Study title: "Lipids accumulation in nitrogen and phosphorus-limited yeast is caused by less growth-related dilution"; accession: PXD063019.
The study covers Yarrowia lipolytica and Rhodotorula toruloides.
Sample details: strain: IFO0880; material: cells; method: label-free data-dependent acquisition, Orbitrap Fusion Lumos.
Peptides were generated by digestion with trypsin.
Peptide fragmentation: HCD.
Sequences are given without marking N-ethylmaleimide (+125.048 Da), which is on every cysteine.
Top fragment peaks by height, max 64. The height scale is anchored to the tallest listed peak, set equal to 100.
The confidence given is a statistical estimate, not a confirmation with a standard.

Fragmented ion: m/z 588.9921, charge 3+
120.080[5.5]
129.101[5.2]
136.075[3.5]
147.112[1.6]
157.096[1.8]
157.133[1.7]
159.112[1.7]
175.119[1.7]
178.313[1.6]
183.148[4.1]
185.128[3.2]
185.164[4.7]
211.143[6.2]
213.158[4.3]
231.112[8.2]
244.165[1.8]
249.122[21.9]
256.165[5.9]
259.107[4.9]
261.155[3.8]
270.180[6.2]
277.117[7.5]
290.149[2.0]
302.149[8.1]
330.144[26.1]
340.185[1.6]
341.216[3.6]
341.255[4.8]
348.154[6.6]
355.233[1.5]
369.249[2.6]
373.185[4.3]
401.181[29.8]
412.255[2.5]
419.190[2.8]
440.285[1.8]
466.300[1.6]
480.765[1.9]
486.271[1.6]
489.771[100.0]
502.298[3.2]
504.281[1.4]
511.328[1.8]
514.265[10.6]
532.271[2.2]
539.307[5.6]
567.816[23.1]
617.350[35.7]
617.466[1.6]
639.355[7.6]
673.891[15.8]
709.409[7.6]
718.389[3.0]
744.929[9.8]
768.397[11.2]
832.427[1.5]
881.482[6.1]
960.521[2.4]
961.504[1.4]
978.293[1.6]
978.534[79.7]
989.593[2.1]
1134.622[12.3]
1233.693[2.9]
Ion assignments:
147.112  y1
261.155  y3
502.298  y5
639.355  y6
768.397  y7
881.482  y8
978.534  y9
489.771  y9++
539.307  y10++
1134.622  y11
567.816  y11++
1233.693  y12
617.350  y12++
673.891  y13++
709.409  y14++
744.929  y15++
277.117  b2
348.154  b3
419.190  b4
532.271  b5
129.101  y1-H2O
960.521  y9-H2O
961.504  y9-NH3
480.765  y9-H2O++
259.107  b2-H2O
330.144  b3-H2O
401.181  b4-H2O
514.265  b5-H2O
249.122  a2
504.281  a5
157.096  int VG
157.133  int AL-CO
183.148  int PI-CO
185.128  int AL
185.164  int LV-CO
211.143  int PI
213.158  int LV
256.165  int AAL
270.180  int LVG
290.149  int FAA
340.185  int PIE
341.216  int ALVG
355.233  int AALV
369.249  int LVGV
718.389  int PIEHLQ
120.080  immonium F
Interpretation: EFAALVGVPIEHLQGGK
Reliability: 0.99
Chemical formula: C81H129N21O23
Theoretical neutral mass: 1763.9570 Da
Mass error: -1.4 ppm
Matched intensity: 91%
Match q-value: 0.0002
Order not shown by the fragments: E1-F2, L13-Q14